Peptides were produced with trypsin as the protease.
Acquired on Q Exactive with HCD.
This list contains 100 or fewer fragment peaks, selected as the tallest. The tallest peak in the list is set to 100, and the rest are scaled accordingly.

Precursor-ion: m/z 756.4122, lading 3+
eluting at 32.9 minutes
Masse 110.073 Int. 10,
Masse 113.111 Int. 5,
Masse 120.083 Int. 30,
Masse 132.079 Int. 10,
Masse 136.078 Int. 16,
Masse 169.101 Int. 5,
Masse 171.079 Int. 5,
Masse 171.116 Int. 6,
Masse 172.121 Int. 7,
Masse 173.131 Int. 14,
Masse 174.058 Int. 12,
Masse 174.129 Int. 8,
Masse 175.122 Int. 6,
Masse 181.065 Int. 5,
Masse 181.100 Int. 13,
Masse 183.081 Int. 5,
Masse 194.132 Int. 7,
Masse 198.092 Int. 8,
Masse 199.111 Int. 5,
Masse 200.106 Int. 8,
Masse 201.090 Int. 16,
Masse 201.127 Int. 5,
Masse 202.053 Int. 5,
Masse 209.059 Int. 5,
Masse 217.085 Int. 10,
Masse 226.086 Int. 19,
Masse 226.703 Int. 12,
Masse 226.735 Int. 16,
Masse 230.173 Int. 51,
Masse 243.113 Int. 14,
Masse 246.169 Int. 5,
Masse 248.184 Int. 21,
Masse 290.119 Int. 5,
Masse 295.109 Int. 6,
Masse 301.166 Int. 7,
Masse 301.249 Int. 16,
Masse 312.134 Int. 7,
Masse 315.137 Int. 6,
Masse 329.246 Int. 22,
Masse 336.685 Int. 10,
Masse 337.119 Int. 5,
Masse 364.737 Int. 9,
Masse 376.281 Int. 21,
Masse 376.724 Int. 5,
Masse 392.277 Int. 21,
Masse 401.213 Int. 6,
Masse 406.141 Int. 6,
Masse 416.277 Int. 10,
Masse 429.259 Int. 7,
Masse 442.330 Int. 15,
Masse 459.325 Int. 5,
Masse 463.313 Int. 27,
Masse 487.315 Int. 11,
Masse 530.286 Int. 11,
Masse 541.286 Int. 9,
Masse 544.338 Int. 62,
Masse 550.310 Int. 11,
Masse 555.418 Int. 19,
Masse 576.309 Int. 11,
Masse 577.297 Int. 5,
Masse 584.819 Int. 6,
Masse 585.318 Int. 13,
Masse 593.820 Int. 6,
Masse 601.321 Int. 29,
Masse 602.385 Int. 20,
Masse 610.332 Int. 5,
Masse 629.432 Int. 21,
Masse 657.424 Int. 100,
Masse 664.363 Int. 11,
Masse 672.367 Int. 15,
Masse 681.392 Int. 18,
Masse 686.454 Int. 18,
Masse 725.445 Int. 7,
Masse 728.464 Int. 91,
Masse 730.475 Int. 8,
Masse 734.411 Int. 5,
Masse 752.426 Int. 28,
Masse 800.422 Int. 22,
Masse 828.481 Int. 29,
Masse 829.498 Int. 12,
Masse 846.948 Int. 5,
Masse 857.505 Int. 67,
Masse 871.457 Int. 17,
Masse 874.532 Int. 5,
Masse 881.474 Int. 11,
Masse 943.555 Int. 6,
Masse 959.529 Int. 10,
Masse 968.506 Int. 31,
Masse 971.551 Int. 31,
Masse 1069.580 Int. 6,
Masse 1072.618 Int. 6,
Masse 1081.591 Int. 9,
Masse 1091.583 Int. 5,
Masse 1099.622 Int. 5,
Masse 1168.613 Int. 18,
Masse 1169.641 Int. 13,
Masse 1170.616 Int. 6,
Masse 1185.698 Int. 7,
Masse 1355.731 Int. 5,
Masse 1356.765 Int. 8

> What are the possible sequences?
(tmt)-VSAGLAENQSLSEAW(diox)SK(tmt) (0.90)

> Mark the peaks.
376.281 y1 | 463.313 y2 | 681.392 y3 | 752.426 y4 | 881.474 y5 | 968.506 y6 | 1081.591 y7 | 1168.613 y8 | 584.819 y8++ | 329.246 b1 | 416.277 b2 | 487.315 b3 | 544.338 b4 | 657.424 b5 | 728.464 b6 | 857.505 b7 | 971.551 b8 | 1099.622 b9 | 664.363 y3-NH3 | 734.411 y4-H2O | 576.309 y8-NH3++ | 301.249 a1 | 459.325 a3 | 629.432 a5 | 943.555 a8 | 171.116 int GL | 173.131 int SL-CO | 183.081 int AE-H2O | 201.090 int AE | 201.127 int SL | 217.085 int SE | 243.113 int NQ | 290.119 int AW(diox) | 315.137 int AEN | 401.213 int LSEA | 230.173 tag ion